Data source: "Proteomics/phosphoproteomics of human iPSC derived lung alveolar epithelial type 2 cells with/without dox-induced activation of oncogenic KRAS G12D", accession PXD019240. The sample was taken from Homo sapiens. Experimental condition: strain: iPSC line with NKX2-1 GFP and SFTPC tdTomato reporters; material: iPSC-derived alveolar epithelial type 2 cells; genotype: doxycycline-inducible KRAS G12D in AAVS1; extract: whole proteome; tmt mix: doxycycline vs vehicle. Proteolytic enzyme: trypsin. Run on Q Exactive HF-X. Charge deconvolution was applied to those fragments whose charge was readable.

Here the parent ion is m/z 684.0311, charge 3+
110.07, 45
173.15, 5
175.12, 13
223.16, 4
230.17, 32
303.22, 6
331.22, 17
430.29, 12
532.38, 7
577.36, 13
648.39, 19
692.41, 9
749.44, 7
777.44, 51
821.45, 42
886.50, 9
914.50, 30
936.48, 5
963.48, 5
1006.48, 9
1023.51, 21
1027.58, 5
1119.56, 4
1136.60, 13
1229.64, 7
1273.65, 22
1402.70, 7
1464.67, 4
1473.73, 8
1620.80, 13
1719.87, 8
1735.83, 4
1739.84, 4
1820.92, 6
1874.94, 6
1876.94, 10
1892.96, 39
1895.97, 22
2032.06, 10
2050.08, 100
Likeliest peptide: (+229.16)-TVFAEHISDEC(+57.02)K(+229.16)R (prob. 99%)
Protein match: Large ribosomal subunit protein uL3 (RPL3, P39023); Protein positions: 104-116; Taxon: Homo sapiens; Observed mass: 2049.071 Da; Residues whose order the peaks leave open: none
Explained peaks:
y1	175.12
y2	532.38
y3	692.41
y4	821.45
y5	936.48
y6	1023.51
y7	1136.60
y8	1273.65
y9	1402.70
y10	1473.73
y11	1620.80
y12	1719.87
b1	331.22
b2	430.29
b3	577.36
b4	648.39
b5	777.44
b6	914.50
b7	1027.58
b9	1229.64
y6-NH3	1006.48
y7-NH3	1119.56
a1	303.22
a5	749.44
a6	886.50
parent	2050.08
Imm-H	110.07
tag ion	230.17